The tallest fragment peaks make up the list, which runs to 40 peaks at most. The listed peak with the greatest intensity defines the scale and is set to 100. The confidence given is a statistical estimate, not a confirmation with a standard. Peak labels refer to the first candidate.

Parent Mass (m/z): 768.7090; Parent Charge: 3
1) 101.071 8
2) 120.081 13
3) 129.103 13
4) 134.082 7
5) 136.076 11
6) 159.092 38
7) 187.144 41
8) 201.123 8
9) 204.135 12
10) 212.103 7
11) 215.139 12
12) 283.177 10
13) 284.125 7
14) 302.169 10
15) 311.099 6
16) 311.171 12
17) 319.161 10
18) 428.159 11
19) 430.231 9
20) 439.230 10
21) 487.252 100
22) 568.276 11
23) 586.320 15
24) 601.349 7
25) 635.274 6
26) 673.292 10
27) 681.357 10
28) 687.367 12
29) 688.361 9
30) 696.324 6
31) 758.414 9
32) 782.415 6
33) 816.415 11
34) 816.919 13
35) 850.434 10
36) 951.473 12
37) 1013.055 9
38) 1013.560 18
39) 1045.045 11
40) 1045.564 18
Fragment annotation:
m/z 319.161: y2
m/z 487.252: y4
m/z 586.320: y5
m/z 687.367: y6
m/z 850.434: y7
m/z 951.473: y8
m/z 816.415: y15(2+)
m/z 673.292: b7
m/z 129.103: y1-18
m/z 428.159: b4-18
m/z 187.144: internal-IT-28
m/z 201.123: internal-TV
m/z 212.103: internal-PGG
m/z 215.139: internal-IT
m/z 311.171: internal-PGGV
m/z 439.230: internal-PGGVQ
m/z 568.276: internal-PGGVQE
m/z 101.071: imm. Q
m/z 136.076: imm. Y
m/z 159.092: imm. W
m/z 816.919: y15(2+)+i
Assignment: GDWSVGAPGGVQEITYTVPAD[Carbamidomethyl]K 40%; else none of these 60%

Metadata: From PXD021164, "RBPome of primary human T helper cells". The sample derives from Homo sapiens. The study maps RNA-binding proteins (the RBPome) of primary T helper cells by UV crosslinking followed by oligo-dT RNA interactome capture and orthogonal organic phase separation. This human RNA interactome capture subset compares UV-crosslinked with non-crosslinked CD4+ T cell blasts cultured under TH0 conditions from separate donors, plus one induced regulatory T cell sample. Conditions of this sample: material: CD4+ T helper cells (TH0 culture); treatment: UV crosslinking; extract: oligo-dT RNA interactome capture eluate, RNase treated. Peptides were generated by digestion with trypsin. The spectra come from Q Exactive HF, and fragmentation was by HCD.